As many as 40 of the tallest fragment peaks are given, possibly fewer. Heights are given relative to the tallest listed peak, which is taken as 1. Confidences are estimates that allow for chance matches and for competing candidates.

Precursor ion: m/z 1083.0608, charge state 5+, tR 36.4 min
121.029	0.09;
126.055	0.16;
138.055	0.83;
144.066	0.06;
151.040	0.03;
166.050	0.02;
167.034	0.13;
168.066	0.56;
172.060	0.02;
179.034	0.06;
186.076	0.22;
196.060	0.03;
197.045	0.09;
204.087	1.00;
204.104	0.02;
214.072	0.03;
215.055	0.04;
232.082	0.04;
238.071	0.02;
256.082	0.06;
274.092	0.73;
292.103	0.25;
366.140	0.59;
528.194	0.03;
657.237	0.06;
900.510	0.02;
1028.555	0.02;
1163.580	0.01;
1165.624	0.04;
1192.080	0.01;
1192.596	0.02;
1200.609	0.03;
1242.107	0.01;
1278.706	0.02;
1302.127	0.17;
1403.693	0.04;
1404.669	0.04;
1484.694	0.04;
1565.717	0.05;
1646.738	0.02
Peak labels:
ox HexNAc fragment 138.055
ox HexNAc fragment 144.066
ox HexNAc-2H2O 168.066
ox HexNAc-H2O 186.076
ox HexNAc 204.087
ox HexHexNAc 366.140
ox Hex2HexNAc 528.194
y7+ 900.510
y8+ 1028.555
y9+ 1165.624
Y0++ 1200.609
y10+ 1278.706
Y1++ 1302.127
Y2++ 1403.693
Y3++ 1484.694
Y4++ 1565.717
Y5++ 1646.738
Best match: FNLTETSEAEIHQSFQHLLR with an N-glycan of about 3010 Da, composition not settled, taking the precursor as the M+1 isotope peak
Probability correct: 90%
Lower-ranked matches: none
Neutral mass: 5410.268 Da

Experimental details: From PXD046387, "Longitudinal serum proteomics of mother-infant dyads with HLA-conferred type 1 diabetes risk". This sample is of Homo sapiens origin. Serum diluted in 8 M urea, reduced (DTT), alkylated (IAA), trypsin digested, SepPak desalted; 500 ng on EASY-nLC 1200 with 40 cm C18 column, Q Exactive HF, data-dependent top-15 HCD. Experimental condition: material: serum; clinical group: HLA-conferred type 1 diabetes risk. The peptides result from digestion with trypsin. The fragmentation method was HCD, and the measurements were made on Q Exactive HF.